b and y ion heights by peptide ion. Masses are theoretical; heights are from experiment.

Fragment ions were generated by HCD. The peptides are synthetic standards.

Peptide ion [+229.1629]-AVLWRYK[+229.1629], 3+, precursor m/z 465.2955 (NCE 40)
301.207 50 b1
348.224 3 y3 2+
376.276 58 y1
400.276 100 b2
428.274 12 b5 2+
441.263 6 y4 2+
497.805 5 y5 2+
513.360 81 b3
539.339 65 y2
547.340 8 y6 2+
695.440 2 y3
699.439 12 b4
881.519 8 y4

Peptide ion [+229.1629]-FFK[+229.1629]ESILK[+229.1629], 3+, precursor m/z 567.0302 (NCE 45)
376.276 100 y1
377.239 76 b1
441.286 9 b3 2+
489.360 82 y2
505.807 43 b4 2+
524.307 37 b2
549.323 54 b5 2+
588.392 9 y6 2+
602.444 24 y3
605.865 13 b6 2+
661.926 18 y7 2+
689.476 52 y4
818.518 32 y5
881.565 4 b3
1010.608 13 b4
1097.640 10 b5

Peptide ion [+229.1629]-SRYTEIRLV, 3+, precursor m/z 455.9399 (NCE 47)
118.086 14 y1
231.170 21 y2
237.155 35 b2 2+
317.202 37 b1
318.687 5 b3 2+
369.211 16 b4 2+
387.271 19 y3
433.732 100 b5 2+
473.303 5 b2
490.274 14 b6 2+
500.355 53 y4
629.398 21 y5
730.446 19 y6
866.457 12 b5
893.509 7 y7
979.541 2 b6

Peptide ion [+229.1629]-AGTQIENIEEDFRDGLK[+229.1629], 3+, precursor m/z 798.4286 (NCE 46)
120.081 32 Imm-F
301.207 36 b1
358.229 26 b2
376.276 45 y1
409.258 2 y5 2+
459.276 41 b3
482.793 43 y6 2+
489.360 9 y2
540.306 2 y7 2+
546.381 52 y3
587.335 100 b4
604.827 3 y8 2+
661.408 27 y4
669.349 1 y9 2+
700.419 27 b5
817.509 2 y5
829.462 27 b6
943.505 26 b7
964.578 17 y6
1018.529 1 y15 2+
1056.589 3 b8
1079.605 2 y7
1185.631 2 b9
1337.690 3 y9
1429.701 1 b11
1450.774 1 y10
1564.817 2 y11
1693.859 2 y12

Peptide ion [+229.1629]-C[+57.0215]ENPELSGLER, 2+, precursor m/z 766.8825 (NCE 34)
175.119 95 y1
304.162 8 y2
390.201 47 b1
417.246 2 y3
474.267 10 y4
519.243 67 b2
561.299 15 y5
633.286 100 b3
674.383 52 y6
730.339 6 b4
803.426 5 y7
859.382 74 b5
900.479 62 y8
972.466 28 b6
1014.521 44 y9
1059.498 13 b7
1116.519 20 b8
1143.564 24 y10
1229.603 10 b9
1358.646 16 b10

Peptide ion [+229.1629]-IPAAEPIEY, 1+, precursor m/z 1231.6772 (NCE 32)
311.124 5 y2
343.254 100 b1
440.307 5 b2
511.344 20 b3
521.261 35 y4
582.381 33 b4
650.303 1 y5
711.424 80 b5
808.477 9 b6
889.430 26 y8
921.561 9 b7
1050.603 16 b8

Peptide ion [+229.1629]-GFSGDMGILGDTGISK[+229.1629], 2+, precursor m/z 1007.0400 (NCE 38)
287.192 26 b1
376.276 37 y1
434.260 21 b2
463.308 54 y2
521.292 17 b3
576.392 10 y3
578.314 8 b4
633.413 20 y4
693.341 100 b5
734.461 55 y5
824.381 17 b6
849.488 9 y6
881.402 53 b7
906.509 28 y7
994.487 35 b8
1019.593 23 y8
1107.571 15 b9
1132.677 4 y9
1164.592 6 b10
1189.699 9 y10
1279.619 27 b11
1320.740 13 y11
1380.667 2 b12
1437.688 7 b13
1492.788 3 y13
1550.772 3 b14
1579.820 2 y14
1637.804 1 b15

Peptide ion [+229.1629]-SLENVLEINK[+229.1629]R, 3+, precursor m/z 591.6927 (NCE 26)
175.119 12 y1
266.692 4 y2 2+
317.202 9 b1
380.256 100 y4 2+
444.777 6 y5 2+
550.853 5 y7 2+
559.329 10 b3
607.875 22 y8 2+
672.396 10 y9 2+
673.372 22 b4
728.938 18 y10 2+
772.440 55 b5
799.980 32 b10 2+
885.524 8 b6
888.546 6 y5
1014.567 40 b7

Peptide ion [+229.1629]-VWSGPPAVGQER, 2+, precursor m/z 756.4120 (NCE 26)
175.119 1 y1
304.162 1 y2
329.239 2 b1
427.230 1 y8 2+
432.220 1 y3
489.242 1 y4
515.318 1 b2
588.310 1 y5
592.296 1 y11 2+
602.350 1 b3
659.371 1 b4
756.400 100 y7
853.453 1 y8
910.474 1 y9
924.514 1 b7
997.506 1 y10
1023.582 1 b8
1080.604 1 b9
1183.585 3 y11
1208.662 1 b10
1337.705 1 b11

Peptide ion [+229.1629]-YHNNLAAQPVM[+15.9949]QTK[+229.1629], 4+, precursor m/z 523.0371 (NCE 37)
265.650 16 b2 2+
322.671 17 b3 2+
376.276 32 y1
376.712 6 y4 2+
379.693 59 b4 2+
436.235 59 b5 2+
471.753 94 b6 2+
474.773 5 y6 2+
477.323 41 y2
507.272 89 b7 2+
530.292 16 b2
571.301 100 b8 2+
605.382 41 y3
619.828 2 b9 2+
752.417 30 y4
758.378 3 b4
871.462 4 b5
942.500 3 b6
1141.595 3 b8

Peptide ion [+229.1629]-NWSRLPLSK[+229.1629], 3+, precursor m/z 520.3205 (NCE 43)
337.226 9 y4 2+
344.213 45 b1
376.276 63 y1
387.216 70 b4 2+
393.768 1 y5 2+
443.758 5 b5 2+
463.308 91 y2
471.819 3 y6 2+
492.285 4 b6 2+
515.335 9 y7 2+
530.292 34 b2
548.827 7 b7 2+
576.392 40 y3
592.343 8 b8 2+
608.374 11 y8 2+
617.324 26 b3
673.445 100 y4
773.426 4 b4
786.529 18 y5

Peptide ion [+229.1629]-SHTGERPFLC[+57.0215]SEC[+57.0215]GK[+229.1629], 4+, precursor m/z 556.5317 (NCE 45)
188.642 1 y1 2+
217.152 2 y2 2+
227.634 8 b2 2+
278.158 4 b3 2+
297.168 4 y3 2+
299.830 2 b6 3+
306.669 2 b4 2+
317.202 19 b1
332.180 2 b7 3+
371.190 3 b5 2+
376.276 33 y1
381.203 4 b8 3+
418.898 1 b9 3+
433.297 100 y2
449.241 18 b6 2+
454.261 20 b2
497.767 5 b7 2+
555.309 5 b3
571.301 41 b8 2+
593.328 54 y3
612.330 3 b4
627.843 14 b9 2+
707.859 4 b10 2+
722.370 8 y4
741.373 11 b5
751.375 2 b11 2+
809.402 5 y5
897.474 2 b6
1141.595 1 b8
1229.586 2 y8